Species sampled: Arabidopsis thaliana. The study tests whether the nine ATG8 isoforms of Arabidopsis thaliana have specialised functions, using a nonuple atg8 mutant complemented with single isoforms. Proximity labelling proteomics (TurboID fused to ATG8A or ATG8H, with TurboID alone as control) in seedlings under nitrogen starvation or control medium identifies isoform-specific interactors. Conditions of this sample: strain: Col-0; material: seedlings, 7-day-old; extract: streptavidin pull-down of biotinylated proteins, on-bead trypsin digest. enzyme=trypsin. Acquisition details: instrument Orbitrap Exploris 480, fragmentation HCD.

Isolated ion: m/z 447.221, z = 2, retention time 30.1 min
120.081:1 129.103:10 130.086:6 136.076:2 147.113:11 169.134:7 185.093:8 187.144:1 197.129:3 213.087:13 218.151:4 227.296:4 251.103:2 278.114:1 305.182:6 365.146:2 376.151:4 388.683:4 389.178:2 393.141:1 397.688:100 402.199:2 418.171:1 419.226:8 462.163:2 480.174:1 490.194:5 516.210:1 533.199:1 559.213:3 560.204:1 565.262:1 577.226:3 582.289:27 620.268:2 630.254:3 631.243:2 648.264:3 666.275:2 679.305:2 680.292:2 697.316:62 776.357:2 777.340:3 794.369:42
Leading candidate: VPDYNSAK
Chance of being right: 99%
Other possibilities: -
Bond coverage: 7 of 7 | Precursor neutral mass: 892.427 Da
Peak annotations:
y1-H2O: 129.103
y1-NH3: 130.086
Imm-Y: 136.076
y1: 147.113
a2: 169.134
internal PD-CO: 185.093
b2: 197.129
internal PD: 213.087
y2: 218.151
internal YN: 278.114
y3: 305.182
internal YNS: 365.146
internal PDY: 376.151
y7-H2O²⁺: 388.683
y7-NH3²⁺: 389.178
internal DYN: 393.141
y7²⁺: 397.688
y4-NH3: 402.199
y4: 419.226
internal DYNS: 480.174
internal PDYN: 490.194
y5-NH3: 565.262
internal PDYNS: 577.226
y5: 582.289
internal PDYNSA: 648.264
y6-H2O: 679.305
y6-NH3: 680.292
y6: 697.316
y7-H2O: 776.357
y7-NH3: 777.340
y7: 794.369